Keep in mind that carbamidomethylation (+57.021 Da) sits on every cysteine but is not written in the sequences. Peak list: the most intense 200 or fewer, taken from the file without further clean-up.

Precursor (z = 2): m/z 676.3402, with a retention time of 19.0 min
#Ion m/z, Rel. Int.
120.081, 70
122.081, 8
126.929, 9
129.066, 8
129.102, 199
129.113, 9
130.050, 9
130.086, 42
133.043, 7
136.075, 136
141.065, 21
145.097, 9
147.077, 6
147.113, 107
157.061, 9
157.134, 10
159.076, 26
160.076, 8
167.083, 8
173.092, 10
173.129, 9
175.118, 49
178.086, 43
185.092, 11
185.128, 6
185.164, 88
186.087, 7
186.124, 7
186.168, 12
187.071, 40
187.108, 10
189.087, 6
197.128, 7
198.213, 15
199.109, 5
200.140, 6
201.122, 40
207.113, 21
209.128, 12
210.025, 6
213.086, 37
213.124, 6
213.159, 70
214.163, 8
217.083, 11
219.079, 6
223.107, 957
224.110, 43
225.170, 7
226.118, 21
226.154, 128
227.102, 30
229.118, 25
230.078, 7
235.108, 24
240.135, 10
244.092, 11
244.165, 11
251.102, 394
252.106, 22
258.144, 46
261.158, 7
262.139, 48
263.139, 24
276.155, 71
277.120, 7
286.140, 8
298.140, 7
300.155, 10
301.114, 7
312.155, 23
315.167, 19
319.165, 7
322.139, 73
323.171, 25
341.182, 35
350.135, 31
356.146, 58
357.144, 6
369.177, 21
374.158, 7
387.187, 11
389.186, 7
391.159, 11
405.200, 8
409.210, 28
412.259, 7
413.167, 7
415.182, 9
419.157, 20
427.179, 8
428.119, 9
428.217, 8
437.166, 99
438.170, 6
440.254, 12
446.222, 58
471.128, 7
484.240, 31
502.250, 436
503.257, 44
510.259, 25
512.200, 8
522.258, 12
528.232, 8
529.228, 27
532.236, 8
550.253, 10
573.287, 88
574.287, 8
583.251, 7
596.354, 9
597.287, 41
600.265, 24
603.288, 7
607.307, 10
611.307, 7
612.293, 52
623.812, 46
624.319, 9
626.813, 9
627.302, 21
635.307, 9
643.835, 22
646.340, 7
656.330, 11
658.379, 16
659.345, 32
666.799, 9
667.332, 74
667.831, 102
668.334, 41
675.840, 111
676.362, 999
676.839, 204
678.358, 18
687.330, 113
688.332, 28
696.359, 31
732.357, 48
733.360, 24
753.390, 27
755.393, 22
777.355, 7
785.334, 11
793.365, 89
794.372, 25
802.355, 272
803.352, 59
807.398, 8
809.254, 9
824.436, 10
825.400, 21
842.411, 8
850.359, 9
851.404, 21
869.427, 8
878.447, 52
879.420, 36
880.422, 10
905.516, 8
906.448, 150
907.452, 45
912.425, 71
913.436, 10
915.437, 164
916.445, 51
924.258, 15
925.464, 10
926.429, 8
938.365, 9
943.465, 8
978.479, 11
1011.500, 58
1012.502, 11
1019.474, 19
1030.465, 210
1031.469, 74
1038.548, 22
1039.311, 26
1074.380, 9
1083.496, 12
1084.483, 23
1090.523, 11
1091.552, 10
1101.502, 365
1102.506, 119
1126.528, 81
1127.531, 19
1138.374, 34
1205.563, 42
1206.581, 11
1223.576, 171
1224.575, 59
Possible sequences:
#1 KPDVSEVSTFDK	99%
Modified residues: none
Molecular formula: C59H94N14O22
Matched intensity: 19%
Bond coverage: 11 of 11
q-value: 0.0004
Termini: one end was not made by the enzyme
Order not fixed by the main ion series: none
Assigned peaks:
* 129.102 = y1-H2O
* 1223.576 = y11
* 226.154 = b2
* 147.113 = y1
* 667.831 = precursor-NH3 2+
* 1126.528 = y10
* 667.332 = precursor-H2O 2+
* 912.425 = y8
* 120.081 = imm(F)
* 1224.575 = y11 iso1
* 1011.500 = y9
* 612.293 = y11 2+
* 262.139 = y2
* 130.086 = y1-NH3
* 1205.563 = b11
* 597.287 = y5
* 668.334 = precursor-NH3 2+ iso1
* 341.182 = b3
* 696.359 = y6
* 409.210 = y3
* 510.259 = y4
* 323.171 = b3-H2O
* 755.393 = b7
* 825.400 = y7
* 1127.531 = y10 iso1
* 678.358 = y6-H2O
* 440.254 = b4
* 209.128 = b2-NH3
* 1012.502 = y9 iso1
* 1090.523 = b10
* 656.330 = b6
* 913.436 = y8 iso1
* 925.464 = b9-H2O
* 943.465 = b9
* 842.411 = b8
* 807.398 = y7-H2O
* 926.429 = b9-NH3
* 603.288 = b11 2+
* 412.259 = a4

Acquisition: The peptides come from proteins digested with trypsin. MS/MS fragmentation: HCD.